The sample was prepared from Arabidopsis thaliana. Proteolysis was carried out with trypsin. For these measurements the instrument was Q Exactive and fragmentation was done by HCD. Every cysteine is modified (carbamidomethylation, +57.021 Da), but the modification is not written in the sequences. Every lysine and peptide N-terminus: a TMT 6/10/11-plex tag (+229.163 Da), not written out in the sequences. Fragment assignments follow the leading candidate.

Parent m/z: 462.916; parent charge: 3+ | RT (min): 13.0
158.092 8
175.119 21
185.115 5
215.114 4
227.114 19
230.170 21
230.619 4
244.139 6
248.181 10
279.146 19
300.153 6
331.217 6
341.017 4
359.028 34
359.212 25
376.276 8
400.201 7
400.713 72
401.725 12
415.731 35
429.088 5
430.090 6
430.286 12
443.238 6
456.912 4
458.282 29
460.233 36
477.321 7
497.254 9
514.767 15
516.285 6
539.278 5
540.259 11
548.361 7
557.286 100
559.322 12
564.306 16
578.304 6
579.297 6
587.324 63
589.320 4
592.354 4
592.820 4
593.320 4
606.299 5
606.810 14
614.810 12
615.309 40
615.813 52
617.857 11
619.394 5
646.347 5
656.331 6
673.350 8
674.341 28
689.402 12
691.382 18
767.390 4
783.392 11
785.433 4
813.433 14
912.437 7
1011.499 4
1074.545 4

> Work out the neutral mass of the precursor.
Using (m/z − 1.00728) × 3, the mass is 1385.726 Da.

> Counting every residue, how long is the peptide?
Residue count: 10.

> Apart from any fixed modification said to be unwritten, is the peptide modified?
No reportable modification.

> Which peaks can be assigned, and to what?
y1-NH3+ (158.092); y1+ (175.119); y2-NH3+ (215.114); intact tag (230.170); y4++ (230.619); int SR (244.139); y5++ (279.146); a1+ (331.217); b1+ (359.212); y7++ (400.713); b5++ (415.731); a2+ (430.286); precursor-H2O+++ (456.912); b2+ (458.282); y4+ (460.233); y9++ (514.767); y5-NH3+ (540.259); y5+ (557.286); a3+ (559.322); b8++ (578.304); b3+ (587.324); b9++ (606.810); y7-NH3+ (783.392); b5-NH3+ (813.433); y8-NH3+ (912.437); y9-NH3+ (1011.499)

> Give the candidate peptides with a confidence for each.
EVESRPPMGR (confidence 99%)

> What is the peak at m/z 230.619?
Peak at m/z 230.619, assigned y4++: the last 4 residues (PMGR), charge 2+.

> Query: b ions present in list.
b1, b2, b3, b5, b8 and b9.

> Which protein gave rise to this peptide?
Tropinone reductase homolog At2g29360 (SDR, Q9ZW19), residues 218 to 227 (shared; other genes: 2).